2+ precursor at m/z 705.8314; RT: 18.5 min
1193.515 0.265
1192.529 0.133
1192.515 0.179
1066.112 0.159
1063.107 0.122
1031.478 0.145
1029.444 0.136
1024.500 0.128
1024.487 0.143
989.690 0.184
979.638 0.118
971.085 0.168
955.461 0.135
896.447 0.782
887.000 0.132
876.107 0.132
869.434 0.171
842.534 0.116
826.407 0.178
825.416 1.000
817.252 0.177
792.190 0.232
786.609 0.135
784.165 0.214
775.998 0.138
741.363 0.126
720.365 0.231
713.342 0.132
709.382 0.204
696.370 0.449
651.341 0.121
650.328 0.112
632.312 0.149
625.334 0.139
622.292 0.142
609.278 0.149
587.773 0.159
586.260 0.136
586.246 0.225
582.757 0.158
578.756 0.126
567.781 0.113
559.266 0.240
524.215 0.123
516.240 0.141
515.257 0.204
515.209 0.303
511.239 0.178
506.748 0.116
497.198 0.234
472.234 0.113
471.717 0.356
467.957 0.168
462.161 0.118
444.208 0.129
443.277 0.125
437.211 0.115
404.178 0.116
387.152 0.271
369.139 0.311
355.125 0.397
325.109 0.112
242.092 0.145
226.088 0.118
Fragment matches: 625.334 = y5, 696.370 = y6, 825.416 = y7, 896.447 = y8, 1024.500 = y9, 387.152 = b3, 515.209 = b4, 586.246 = b5, 471.717 = b8^2, 1029.444 = b9, 1192.529 = b10, 567.781 = y10-H2O^2, 369.139 = b3-H2O, 497.198 = b4-H2O
Match: [Acetyl]-TDQQAEARSYLS - 0.99
Modified residues: acetylation on the N-terminus
Theoretical neutral mass: 1409.6423 Da
Backbone bonds with an ion: 8 of 11
Species: Mus musculus

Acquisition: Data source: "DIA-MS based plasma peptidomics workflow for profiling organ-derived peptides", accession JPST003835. The sample under study is from Mus musculus. The sample: material: muscle; extract: endogenous peptide extract. Digestion: none; peptides measured without protease treatment. These spectra were measured on timsTOF HT.